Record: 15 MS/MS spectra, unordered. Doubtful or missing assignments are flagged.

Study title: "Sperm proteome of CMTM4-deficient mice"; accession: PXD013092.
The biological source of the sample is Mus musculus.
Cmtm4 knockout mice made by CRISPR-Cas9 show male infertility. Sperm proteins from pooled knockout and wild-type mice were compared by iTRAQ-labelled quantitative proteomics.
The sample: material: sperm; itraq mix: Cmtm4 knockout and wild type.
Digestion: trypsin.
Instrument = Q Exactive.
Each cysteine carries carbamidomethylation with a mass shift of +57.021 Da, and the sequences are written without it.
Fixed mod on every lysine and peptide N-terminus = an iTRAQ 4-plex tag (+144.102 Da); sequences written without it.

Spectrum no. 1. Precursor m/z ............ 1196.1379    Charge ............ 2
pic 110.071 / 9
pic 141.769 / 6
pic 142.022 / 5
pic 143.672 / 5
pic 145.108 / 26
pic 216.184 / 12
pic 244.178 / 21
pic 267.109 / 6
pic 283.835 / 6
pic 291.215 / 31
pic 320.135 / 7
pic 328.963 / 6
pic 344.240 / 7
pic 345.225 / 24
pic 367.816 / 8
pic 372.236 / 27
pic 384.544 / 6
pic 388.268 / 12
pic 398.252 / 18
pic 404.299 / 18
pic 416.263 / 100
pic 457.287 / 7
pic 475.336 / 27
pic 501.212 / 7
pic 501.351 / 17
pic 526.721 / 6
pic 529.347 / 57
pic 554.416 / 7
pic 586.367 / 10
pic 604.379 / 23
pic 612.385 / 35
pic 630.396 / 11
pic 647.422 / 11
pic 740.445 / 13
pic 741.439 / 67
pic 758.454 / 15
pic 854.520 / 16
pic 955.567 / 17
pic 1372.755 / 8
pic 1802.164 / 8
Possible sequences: {"VTALTQMESACVTIHEALK isolated at M+1": "99%"}
Fragment matches: 291.22 is y1 | 404.30 is y2 | 475.34 is y3 | 604.38 is y4 | 741.44 is y5 | 854.52 is y6 | 955.57 is y7 | 244.18 is b1 | 345.23 is b2 | 416.26 is b3 | 529.35 is b4 | 630.40 is b5 | 758.45 is b6 | 586.37 is y4-H2O | 398.25 is b3-H2O | 612.39 is b5-H2O | 740.45 is b6-H2O | 216.18 is a1 | 388.27 is a3 | 501.35 is a4 | 267.11 is int HE | 110.07 is H immonium | 145.11 is cleaved tag

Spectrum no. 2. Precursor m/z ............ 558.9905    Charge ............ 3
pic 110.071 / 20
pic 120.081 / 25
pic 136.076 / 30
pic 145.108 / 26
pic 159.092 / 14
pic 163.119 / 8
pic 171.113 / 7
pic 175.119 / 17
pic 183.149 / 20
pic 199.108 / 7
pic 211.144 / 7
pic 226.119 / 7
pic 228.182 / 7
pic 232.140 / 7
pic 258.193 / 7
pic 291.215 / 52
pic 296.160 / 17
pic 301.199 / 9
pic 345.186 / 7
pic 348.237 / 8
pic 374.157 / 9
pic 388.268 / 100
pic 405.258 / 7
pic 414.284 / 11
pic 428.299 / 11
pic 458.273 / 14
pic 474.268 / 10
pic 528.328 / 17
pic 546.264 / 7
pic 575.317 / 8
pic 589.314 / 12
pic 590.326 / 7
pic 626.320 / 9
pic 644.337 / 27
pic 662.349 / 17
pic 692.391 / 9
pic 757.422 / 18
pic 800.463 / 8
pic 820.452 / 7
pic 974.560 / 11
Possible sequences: {"SLETSLVPLSDPK isolated at M+1": "99%"}
Fragment matches: 291.22 is y1 | 388.27 is y2 | 590.33 is y4 | 800.46 is y6 | 232.14 is b1 | 474.27 is b3 | 575.32 is b4 | 662.35 is b5 | 644.34 is b5-H2O | 757.42 is b6-H2O | 183.15 is int PL-CO | 211.14 is int PL | 145.11 is cleaved tag

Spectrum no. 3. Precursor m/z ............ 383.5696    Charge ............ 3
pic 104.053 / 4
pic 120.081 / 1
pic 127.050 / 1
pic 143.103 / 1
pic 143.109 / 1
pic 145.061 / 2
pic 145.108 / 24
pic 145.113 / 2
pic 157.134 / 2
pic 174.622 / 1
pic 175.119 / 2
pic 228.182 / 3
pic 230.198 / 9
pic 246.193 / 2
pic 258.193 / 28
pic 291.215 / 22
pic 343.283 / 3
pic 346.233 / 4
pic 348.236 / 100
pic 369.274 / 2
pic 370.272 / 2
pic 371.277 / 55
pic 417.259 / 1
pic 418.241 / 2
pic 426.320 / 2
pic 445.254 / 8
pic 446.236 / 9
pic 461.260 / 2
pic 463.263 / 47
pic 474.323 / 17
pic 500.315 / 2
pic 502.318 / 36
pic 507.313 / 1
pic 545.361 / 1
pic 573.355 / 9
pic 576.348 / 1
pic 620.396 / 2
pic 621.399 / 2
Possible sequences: {"ILMAIN[+0.9840]GK": "99%"}
Fragment matches: 291.22 is y1 | 348.24 is y2 | 174.62 is y2++ | 463.26 is y3 | 576.35 is y4 | 258.19 is b1 | 371.28 is b2 | 502.32 is b3 | 573.36 is b4 | 445.25 is y3-H2O | 446.24 is y3-NH3 | 230.20 is a1 | 343.28 is a2 | 474.32 is a3 | 545.36 is a4 | 104.05 is M immonium | 145.11 is cleaved tag

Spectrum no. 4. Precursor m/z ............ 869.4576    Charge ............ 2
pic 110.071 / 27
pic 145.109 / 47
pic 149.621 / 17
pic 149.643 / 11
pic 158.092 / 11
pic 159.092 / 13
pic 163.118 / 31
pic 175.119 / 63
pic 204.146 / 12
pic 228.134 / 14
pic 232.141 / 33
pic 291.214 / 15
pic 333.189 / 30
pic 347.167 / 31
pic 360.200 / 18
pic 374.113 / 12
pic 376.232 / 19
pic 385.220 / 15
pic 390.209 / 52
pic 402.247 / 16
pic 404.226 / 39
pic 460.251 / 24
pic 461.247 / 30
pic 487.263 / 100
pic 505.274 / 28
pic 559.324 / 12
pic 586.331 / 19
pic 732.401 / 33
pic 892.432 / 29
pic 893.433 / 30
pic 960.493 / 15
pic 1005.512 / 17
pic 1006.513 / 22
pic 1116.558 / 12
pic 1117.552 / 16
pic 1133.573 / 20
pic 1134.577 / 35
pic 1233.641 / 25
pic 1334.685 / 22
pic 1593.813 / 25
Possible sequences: {"STATVQICSGSVNLR isolated at M+1": "99%"}
Fragment matches: 175.12 is y1 | 402.25 is y3 | 892.43 is y8 | 1133.57 is y10 | 232.14 is b1 | 333.19 is b2 | 404.23 is b3 | 505.27 is b4 | 732.40 is b6 | 1005.51 is b8 | 158.09 is y1-NH3 | 385.22 is y3-NH3 | 487.26 is b4-H2O | 586.33 is b5-H2O | 204.15 is a1 | 376.23 is a3 | 228.13 is int VQ | 145.11 is cleaved tag | 893.43 is y8 iso1 | 1006.51 is b8 iso1 | 1134.58 is y10 iso1

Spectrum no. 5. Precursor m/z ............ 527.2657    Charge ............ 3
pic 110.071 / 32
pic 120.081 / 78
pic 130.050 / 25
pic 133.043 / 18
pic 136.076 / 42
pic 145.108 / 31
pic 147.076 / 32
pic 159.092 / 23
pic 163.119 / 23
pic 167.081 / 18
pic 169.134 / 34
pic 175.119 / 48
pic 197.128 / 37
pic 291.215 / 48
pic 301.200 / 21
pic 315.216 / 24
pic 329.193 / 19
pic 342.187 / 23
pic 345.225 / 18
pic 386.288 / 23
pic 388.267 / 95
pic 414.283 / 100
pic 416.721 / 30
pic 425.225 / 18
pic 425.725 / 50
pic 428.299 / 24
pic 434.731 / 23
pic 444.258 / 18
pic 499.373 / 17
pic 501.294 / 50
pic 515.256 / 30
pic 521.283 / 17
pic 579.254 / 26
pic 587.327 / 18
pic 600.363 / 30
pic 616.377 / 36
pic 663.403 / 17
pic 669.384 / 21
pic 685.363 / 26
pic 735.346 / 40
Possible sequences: {"WGLVCAGLADM[+15.9949]AR": "55%"}
Fragment matches: 175.12 is y1 | 579.25 is y5 | 501.29 is b3 | 600.36 is b4 | 329.19 is y3-CH4SO | 515.26 is y5-CH4SO | 685.36 is y7-CH4SO | 133.04 is C(cam) immonium | 159.09 is W immonium | 145.11 is cleaved tag

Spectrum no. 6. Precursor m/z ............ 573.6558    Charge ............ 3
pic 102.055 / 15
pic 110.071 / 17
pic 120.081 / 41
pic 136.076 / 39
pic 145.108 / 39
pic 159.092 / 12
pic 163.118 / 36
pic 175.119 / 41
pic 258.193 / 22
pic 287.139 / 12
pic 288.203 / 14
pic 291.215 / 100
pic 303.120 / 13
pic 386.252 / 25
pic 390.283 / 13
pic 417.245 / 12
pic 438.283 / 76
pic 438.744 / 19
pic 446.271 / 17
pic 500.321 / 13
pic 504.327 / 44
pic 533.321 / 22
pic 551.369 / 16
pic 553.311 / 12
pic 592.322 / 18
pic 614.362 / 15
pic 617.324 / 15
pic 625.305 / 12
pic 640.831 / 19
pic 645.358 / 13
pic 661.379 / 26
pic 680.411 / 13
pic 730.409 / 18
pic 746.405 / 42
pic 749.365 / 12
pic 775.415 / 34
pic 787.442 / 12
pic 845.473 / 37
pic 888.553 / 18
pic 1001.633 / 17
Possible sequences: {"ALGFQNVVTIDELR": "98%"}
Fragment matches: 175.12 is y1 | 288.20 is y2 | 417.25 is y3 | 645.36 is y5 | 746.41 is y6 | 845.47 is y7 | 386.25 is b3 | 533.32 is b4 | 661.38 is b5 | 775.42 is b6 | 102.06 is E immonium | 120.08 is F immonium | 145.11 is cleaved tag

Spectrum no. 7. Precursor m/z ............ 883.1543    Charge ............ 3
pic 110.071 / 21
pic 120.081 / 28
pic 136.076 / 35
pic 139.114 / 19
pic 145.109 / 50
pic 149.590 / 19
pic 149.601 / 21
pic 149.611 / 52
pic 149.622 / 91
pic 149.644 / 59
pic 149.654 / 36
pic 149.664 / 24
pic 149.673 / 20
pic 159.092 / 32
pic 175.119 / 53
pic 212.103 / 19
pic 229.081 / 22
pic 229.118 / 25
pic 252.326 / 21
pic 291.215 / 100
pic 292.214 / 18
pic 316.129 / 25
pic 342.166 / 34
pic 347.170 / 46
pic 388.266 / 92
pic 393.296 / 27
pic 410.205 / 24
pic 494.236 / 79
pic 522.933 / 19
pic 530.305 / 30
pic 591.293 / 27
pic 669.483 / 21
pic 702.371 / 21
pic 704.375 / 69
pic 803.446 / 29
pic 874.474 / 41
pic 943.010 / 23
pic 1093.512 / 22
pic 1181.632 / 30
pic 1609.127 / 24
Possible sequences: {"SDFPLVAPPTNYGLLEQLQQK isolated at M+1": "85%"}
Fragment matches: 291.22 is y1 | 347.17 is b2 | 494.24 is b3 | 591.29 is b4 | 704.38 is b5 | 803.45 is b6 | 874.47 is b7 | 530.31 is y3-NH3 | 410.21 is int PPTN | 120.08 is F immonium | 136.08 is Y immonium | 145.11 is cleaved tag

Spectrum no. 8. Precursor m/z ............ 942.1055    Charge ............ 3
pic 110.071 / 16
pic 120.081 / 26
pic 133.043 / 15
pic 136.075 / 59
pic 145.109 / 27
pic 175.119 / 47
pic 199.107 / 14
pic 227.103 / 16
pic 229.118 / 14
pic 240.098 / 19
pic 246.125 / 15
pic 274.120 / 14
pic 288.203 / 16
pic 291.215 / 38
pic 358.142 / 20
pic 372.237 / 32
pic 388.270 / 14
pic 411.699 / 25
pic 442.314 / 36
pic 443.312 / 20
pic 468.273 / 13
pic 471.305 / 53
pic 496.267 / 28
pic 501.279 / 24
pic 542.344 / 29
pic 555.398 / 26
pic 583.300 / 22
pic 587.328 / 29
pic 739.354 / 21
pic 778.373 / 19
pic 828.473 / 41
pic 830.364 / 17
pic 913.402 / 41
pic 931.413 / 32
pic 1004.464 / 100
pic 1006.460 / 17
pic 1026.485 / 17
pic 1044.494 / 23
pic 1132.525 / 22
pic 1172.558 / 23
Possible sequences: {"FGFSSCTLQVEQYQPEMAQCLR isolated at M+1": "98%"}
Fragment matches: 175.12 is y1 | 288.20 is y2 | 778.37 is y6 | 1004.46 is y8 | 1132.53 is y9 | 496.27 is b3 | 583.30 is b4 | 830.36 is b6 | 931.41 is b7 | 1044.49 is b8 | 1172.56 is b9 | 913.40 is b7-H2O | 1026.49 is b8-H2O | 468.27 is a3 | 199.11 is int PE-CO | 227.10 is int PE | 229.12 is int VE | 246.13 is int CL-CO | 274.12 is int CL | 358.14 is int PEM | 120.08 is F immonium | 133.04 is C(cam) immonium | 136.08 is Y immonium | 145.11 is cleaved tag

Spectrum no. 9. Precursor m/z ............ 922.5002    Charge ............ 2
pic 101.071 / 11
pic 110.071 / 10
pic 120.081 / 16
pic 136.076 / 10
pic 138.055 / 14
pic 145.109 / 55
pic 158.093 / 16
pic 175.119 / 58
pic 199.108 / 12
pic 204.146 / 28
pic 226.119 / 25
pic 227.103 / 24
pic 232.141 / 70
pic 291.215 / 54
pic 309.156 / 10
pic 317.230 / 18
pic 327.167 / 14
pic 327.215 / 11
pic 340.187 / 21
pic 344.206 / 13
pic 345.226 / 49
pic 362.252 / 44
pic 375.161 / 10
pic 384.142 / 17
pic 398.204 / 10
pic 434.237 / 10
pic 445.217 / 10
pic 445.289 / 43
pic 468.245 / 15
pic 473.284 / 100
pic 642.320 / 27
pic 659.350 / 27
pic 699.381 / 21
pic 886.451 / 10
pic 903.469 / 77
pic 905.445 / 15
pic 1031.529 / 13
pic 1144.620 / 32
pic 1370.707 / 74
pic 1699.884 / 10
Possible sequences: {"SLQPEIQPFPQTASR isolated at M+1": "99%"}
Fragment matches: 175.12 is y1 | 434.24 is y4 | 659.35 is y6 | 903.47 is y8 | 1031.53 is y9 | 1144.62 is y10 | 1370.71 is y12 | 232.14 is b1 | 345.23 is b2 | 473.28 is b3 | 699.38 is b5 | 158.09 is y1-NH3 | 642.32 is y6-NH3 | 886.45 is y8-NH3 | 327.22 is b2-H2O | 204.15 is a1 | 317.23 is a2 | 445.29 is a3 | 199.11 is int PE-CO | 226.12 is int QP | 227.10 is int PE | 309.16 is int PQT-H2O | 327.17 is int PQT | 340.19 is int PEI | 398.20 is int PQTA | 468.25 is int LQPE | 101.07 is Q immonium | 120.08 is F immonium | 145.11 is cleaved tag

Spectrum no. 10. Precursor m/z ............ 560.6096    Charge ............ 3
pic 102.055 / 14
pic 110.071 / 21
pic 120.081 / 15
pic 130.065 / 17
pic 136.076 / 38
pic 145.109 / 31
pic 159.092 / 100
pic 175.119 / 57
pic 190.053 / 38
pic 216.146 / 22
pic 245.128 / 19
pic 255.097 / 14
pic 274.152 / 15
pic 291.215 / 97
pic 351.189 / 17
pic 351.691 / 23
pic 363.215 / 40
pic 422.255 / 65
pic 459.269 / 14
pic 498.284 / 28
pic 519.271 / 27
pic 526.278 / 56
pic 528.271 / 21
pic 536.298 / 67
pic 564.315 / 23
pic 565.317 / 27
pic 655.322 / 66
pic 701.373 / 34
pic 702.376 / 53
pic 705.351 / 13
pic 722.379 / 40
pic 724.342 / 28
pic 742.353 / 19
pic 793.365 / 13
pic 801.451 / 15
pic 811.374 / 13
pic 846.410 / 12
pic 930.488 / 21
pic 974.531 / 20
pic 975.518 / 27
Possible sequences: {"AFYESSQWNMK isolated at M+1": "99%"}
Fragment matches: 291.22 is y1 | 422.26 is y2 | 536.30 is y3 | 722.38 is y4 | 216.15 is b1 | 363.22 is b2 | 526.28 is b3 | 655.32 is b4 | 742.35 is b5 | 519.27 is y3-NH3 | 705.35 is y4-NH3 | 724.34 is b5-H2O | 811.37 is b6-H2O | 498.28 is a3 | 102.06 is E immonium | 120.08 is F immonium | 136.08 is Y immonium | 159.09 is W immonium | 145.11 is cleaved tag

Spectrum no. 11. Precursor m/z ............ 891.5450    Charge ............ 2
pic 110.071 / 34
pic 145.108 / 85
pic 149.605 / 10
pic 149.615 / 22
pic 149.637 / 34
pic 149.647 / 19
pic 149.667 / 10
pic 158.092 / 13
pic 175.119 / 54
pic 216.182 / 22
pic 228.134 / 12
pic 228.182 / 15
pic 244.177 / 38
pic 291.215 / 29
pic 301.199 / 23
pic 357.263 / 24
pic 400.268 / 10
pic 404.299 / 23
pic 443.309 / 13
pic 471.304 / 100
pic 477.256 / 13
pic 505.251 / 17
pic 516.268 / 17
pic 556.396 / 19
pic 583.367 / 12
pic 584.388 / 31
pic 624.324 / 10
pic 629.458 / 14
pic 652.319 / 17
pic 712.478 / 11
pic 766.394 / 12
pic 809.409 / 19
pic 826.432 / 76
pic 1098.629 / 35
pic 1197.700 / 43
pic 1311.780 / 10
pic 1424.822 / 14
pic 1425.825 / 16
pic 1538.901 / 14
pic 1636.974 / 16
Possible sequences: {"VLNIVKPNVGHFR isolated at M+1": "99%"}
Fragment matches: 175.12 is y1 | 516.27 is y4 | 826.43 is y7 | 1098.63 is y8 | 1197.70 is y9 | 1424.82 is y11 | 244.18 is b1 | 357.26 is b2 | 471.30 is b3 | 584.39 is b4 | 158.09 is y1-NH3 | 809.41 is y7-NH3 | 216.18 is a1 | 443.31 is a3 | 556.40 is a4 | 228.13 is int LN | 505.25 is int PNVGH | 583.37 is int VKPN | 652.32 is int PNVGHF | 110.07 is H immonium | 145.11 is cleaved tag | 1425.83 is y11 iso1

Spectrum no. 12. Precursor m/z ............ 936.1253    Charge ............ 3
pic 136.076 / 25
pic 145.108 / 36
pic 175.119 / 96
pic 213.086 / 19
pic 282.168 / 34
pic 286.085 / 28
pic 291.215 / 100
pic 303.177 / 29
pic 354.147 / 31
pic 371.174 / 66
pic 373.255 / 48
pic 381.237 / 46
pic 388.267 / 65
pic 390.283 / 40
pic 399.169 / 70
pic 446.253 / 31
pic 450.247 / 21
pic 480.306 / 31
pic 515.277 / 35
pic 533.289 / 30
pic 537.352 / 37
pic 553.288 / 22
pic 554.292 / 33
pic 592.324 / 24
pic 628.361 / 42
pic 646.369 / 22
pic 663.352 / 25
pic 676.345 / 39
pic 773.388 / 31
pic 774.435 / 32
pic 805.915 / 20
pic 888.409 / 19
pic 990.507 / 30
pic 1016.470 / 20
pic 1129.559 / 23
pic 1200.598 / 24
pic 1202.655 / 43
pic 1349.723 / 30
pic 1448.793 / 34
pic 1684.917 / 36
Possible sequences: {"MVASLQSEMIENQALQDVQNEQR isolated at M+1": "95%"}
Fragment matches: 175.12 is y1 | 303.18 is y2 | 773.39 is y6 | 888.41 is y7 | 1016.47 is y8 | 1129.56 is y9 | 1200.60 is y10 | 446.25 is b3 | 533.29 is b4 | 646.37 is b5 | 774.44 is b6 | 990.51 is b8 | 515.28 is b4-H2O | 628.36 is b5-H2O | 145.11 is cleaved tag

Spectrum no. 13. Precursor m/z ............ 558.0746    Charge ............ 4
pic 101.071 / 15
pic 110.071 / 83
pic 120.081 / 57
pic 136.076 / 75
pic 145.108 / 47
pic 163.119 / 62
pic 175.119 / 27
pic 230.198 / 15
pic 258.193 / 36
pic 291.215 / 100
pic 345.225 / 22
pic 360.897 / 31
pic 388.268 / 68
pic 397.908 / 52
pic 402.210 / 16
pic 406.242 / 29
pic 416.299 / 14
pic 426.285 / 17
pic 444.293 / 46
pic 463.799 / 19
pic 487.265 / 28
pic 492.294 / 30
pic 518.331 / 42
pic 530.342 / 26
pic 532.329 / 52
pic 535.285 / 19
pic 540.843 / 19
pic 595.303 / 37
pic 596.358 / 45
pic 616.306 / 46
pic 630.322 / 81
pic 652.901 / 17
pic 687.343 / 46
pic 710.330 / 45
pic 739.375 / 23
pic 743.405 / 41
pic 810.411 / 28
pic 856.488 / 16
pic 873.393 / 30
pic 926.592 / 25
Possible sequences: {"LKPEGLHQLLAGFEDK isolated at M+2": "99%"}
Fragment matches: 291.22 is y1 | 406.24 is y2 | 535.29 is y3 | 739.38 is y5 | 810.41 is y6 | 258.19 is b1 | 926.59 is b6 | 463.80 is b6++ | 532.33 is b7++ | 596.36 is b8++ | 397.91 is b8+++ | 652.90 is b9++ | 230.20 is a1 | 492.29 is int LHQL | 101.07 is Q immonium | 110.07 is H immonium | 120.08 is F immonium | 145.11 is cleaved tag

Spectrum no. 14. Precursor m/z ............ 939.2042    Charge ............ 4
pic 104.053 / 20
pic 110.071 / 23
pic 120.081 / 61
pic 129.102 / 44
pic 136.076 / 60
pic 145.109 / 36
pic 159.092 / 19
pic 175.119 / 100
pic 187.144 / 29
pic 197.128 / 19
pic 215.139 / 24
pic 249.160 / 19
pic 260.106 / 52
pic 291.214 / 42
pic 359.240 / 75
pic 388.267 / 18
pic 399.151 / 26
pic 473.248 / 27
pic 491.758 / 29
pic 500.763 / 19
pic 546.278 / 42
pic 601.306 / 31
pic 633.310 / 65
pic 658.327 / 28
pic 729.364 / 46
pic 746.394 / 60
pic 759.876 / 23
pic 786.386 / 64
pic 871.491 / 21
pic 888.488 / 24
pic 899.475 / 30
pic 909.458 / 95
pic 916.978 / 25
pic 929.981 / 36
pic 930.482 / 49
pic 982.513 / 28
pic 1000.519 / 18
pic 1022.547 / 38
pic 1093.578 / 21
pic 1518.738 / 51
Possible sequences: {"AEQQGAGLTMAEGGEKEEFCFTAIYISGQWR isolated at M+1": "90%"}
Fragment matches: 175.12 is y1 | 546.28 is y4 | 633.31 is y5 | 746.39 is y6 | 909.46 is y7 | 1022.55 is y8 | 1093.58 is y9 | 473.25 is b3 | 601.31 is b4 | 658.33 is b5 | 729.36 is b6 | 786.39 is b7 | 899.48 is b8 | 1000.52 is b9 | 982.51 is b9-H2O | 187.14 is int LT-CO | 197.13 is int LT-H2O | 215.14 is int LT | 104.05 is M immonium | 120.08 is F immonium | 136.08 is Y immonium | 159.09 is W immonium | 145.11 is cleaved tag

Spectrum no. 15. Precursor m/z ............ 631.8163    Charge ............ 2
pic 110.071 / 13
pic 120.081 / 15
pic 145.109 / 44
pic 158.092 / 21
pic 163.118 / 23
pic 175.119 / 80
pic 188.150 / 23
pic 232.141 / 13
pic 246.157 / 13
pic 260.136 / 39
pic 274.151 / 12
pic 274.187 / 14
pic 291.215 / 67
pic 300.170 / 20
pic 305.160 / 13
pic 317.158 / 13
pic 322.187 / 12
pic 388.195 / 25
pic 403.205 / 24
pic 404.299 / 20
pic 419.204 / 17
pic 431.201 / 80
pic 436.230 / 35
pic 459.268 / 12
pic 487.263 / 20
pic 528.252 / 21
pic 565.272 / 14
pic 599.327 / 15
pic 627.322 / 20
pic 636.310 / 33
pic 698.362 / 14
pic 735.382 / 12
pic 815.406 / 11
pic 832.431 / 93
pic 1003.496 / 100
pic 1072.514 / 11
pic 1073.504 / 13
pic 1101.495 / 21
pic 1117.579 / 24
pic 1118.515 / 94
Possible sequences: {"N[+0.9840]GNPVAENFR": "99%"}
Fragment matches: 175.12 is y1 | 322.19 is y2 | 436.23 is y3 | 565.27 is y4 | 636.31 is y5 | 735.38 is y6 | 832.43 is y7 | 1003.50 is y9 | 260.14 is b1 | 317.16 is b2 | 431.20 is b3 | 528.25 is b4 | 627.32 is b5 | 698.36 is b6 | 158.09 is y1-NH3 | 305.16 is y2-NH3 | 419.20 is y3-NH3 | 815.41 is y7-NH3 | 232.14 is a1 | 403.21 is a3 | 599.33 is a5 | 120.08 is F immonium | 145.11 is cleaved tag